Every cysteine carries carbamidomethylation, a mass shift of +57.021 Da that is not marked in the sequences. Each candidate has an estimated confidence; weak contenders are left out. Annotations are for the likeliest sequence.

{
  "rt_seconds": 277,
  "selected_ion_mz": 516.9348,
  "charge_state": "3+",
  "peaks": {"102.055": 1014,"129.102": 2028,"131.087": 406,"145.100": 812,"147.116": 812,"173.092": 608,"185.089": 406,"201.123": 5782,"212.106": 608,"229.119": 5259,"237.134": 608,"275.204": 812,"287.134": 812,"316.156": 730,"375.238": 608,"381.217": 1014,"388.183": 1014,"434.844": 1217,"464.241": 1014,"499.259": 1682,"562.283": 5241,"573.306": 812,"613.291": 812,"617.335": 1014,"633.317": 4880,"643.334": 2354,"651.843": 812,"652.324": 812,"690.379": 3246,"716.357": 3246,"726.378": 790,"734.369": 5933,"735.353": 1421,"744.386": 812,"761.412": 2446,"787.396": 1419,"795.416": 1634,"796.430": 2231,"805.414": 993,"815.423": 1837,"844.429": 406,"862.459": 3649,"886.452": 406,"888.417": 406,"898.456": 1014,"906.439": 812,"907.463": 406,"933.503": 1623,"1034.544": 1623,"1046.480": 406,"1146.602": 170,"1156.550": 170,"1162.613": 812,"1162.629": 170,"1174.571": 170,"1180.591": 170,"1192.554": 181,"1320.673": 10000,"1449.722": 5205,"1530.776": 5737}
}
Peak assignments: 147.116 -> y(1), 145.100 -> y(3) 2+, 562.283 -> y(6), 633.317 -> y(7), 734.369 -> y(8), 805.414 -> y(9), 906.439 -> y(10), 643.334 -> b(6), 744.386 -> b(7), 815.423 -> b(8), 129.102 -> y(1)-H2O, 201.123 -> y(2)-NH3, 716.357 -> y(8)-H2O, 787.396 -> y(9)-H2O, 1174.571 -> y(13)-H2O, 726.378 -> b(7)-H2O, 898.456 -> b(9)-H2O, 287.134 -> int(SAQ), 388.183 -> int(SAQT), 102.055 -> immonium E
Ranked matches:
1) KVESAQTATAGSEAAK (likely, 75%)
2) VESAQTATAGSEAAKK (long shot, 15%)
Neutral mass: 1547.783 Da

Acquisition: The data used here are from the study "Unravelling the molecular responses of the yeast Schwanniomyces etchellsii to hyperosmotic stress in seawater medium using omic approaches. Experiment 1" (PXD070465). Sample details: organism: Schwanniomyces etchellsii; strain: CECT 11406; material: yeast cells. Peptides were produced with trypsin as the protease. Acquired on TripleTOF 6600+.